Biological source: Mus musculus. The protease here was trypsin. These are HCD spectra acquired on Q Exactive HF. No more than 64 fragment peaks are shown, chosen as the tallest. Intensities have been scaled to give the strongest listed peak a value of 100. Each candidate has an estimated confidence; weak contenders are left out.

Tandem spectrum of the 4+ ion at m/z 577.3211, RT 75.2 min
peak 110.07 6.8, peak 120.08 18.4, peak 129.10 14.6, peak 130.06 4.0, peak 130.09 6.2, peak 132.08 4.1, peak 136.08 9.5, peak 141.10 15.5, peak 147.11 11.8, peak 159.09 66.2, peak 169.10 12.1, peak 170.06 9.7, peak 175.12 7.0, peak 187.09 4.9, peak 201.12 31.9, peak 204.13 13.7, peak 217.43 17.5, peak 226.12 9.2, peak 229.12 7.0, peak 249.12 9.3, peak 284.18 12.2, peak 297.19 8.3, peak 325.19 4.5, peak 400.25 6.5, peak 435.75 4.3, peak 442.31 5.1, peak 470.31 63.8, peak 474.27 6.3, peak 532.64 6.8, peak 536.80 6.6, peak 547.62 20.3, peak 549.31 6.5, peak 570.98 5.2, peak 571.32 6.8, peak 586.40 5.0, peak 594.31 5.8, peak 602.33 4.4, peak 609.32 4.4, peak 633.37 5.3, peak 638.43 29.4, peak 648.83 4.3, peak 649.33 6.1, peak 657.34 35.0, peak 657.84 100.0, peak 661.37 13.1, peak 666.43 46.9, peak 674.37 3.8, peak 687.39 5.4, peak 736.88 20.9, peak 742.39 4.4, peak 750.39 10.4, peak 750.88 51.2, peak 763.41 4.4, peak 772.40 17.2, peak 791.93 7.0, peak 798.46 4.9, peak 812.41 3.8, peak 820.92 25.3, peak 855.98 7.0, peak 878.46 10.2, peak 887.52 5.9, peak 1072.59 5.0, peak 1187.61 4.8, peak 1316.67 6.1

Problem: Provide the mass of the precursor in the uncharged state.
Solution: That works out to 2305.255 Da: (m/z − 1.00728) × 4.

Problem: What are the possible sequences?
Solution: RVTIPVPAGVEDGQTVRMPVGK (high)

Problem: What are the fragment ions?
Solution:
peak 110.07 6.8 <?>, peak 120.08 18.4 <b2-NH3²⁺>, peak 129.10 14.6 <y1-H2O>, peak 130.06 4.0 <?>, peak 130.09 6.2 <y1-NH3>, peak 132.08 4.1 <?>, peak 136.08 9.5 <?>, peak 141.10 15.5 <?>, peak 147.11 11.8 <y1>, peak 159.09 66.2 <?>, peak 169.10 12.1 <?>, peak 170.06 9.7 <?>, peak 175.12 7.0 <?>, peak 187.09 4.9 <?>, peak 201.12 31.9 <?>, peak 204.13 13.7 <y2>, peak 217.43 17.5 <?>, peak 226.12 9.2 <PAG internal>, peak 229.12 7.0 <?>, peak 249.12 9.3 <?>, peak 284.18 12.2 <b5²⁺>, peak 297.19 8.3 <?>, peak 325.19 4.5 <VPAG internal>, peak 400.25 6.5 <y4>, peak 435.75 4.3 <?>, peak 442.31 5.1 <a4>, peak 470.31 63.8 <b4>, peak 474.27 6.3 <?>, peak 532.64 6.8 <?>, peak 536.80 6.6 <y10²⁺>, peak 547.62 20.3 <y16³⁺>, peak 549.31 6.5 <?>, peak 570.98 5.2 <?>, peak 571.32 6.8 <?>, peak 586.40 5.0 <?>, peak 594.31 5.8 <y11²⁺>, peak 602.33 4.4 <?>, peak 609.32 4.4 <?>, peak 633.37 5.3 <?>, peak 638.43 29.4 <a6>, peak 648.83 4.3 <?>, peak 649.33 6.1 <?>, peak 657.34 35.0 <?>, peak 657.84 100.0 <?>, peak 661.37 13.1 <?>, peak 666.43 46.9 <b6>, peak 674.37 3.8 <?>, peak 687.39 5.4 <y6>, peak 736.88 20.9 <y14²⁺>, peak 742.39 4.4 <?>, peak 750.39 10.4 <?>, peak 750.88 51.2 <?>, peak 763.41 4.4 <?>, peak 772.40 17.2 <y15²⁺>, peak 791.93 7.0 <?>, peak 798.46 4.9 <?>, peak 812.41 3.8 <y16-NH3²⁺>, peak 820.92 25.3 <y16²⁺>, peak 855.98 7.0 <?>, peak 878.46 10.2 <?>, peak 887.52 5.9 <?>, peak 1072.59 5.0 <y10>, peak 1187.61 4.8 <y11>, peak 1316.67 6.1 <y12>

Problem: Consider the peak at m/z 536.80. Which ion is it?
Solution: m/z 536.80 is assigned as y10²⁺, that is, the last 10 residues (GQTVRMPVGK), charge 2+.